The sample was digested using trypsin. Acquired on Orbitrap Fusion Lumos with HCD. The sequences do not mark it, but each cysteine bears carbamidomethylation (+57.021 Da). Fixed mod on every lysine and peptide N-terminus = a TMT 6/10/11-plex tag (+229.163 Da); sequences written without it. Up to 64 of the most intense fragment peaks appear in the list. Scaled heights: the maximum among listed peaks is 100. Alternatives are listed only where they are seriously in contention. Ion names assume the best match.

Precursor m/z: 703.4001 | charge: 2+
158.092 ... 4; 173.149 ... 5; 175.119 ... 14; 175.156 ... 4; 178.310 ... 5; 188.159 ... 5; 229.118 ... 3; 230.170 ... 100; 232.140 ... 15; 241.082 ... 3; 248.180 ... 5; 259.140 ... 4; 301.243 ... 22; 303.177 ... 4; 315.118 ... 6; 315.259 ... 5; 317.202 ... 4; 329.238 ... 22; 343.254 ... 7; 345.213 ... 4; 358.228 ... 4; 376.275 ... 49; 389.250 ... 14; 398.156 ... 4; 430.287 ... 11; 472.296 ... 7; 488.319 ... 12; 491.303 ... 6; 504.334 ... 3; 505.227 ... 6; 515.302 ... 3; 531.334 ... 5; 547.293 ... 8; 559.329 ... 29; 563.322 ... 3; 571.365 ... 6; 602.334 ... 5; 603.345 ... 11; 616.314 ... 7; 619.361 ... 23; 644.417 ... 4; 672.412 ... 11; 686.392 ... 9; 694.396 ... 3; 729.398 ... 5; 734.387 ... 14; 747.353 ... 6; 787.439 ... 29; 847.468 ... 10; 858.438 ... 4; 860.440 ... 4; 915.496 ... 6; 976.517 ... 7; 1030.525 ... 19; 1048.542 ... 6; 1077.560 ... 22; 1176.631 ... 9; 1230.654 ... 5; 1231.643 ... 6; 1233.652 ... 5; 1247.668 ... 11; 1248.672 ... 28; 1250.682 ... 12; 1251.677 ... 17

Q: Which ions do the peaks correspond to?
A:
ion	m/z
y1	376.275
y2	491.303
y3	619.361
y4	734.387
y5	847.468
y6	976.517
y7	1077.560
b1	329.238
b2	430.287
b3	559.329
b4	672.412
b5	787.439
b6	915.496
b7	1030.525
y3-NH3	602.334
a1	301.243
a3	531.334
a4	644.417
p-H2O(2+)	694.396
internal ID	229.118
cleaved tag	230.170

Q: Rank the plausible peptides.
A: VTEIDQDK
Estimated probability: 0.99
Alternative assignments: none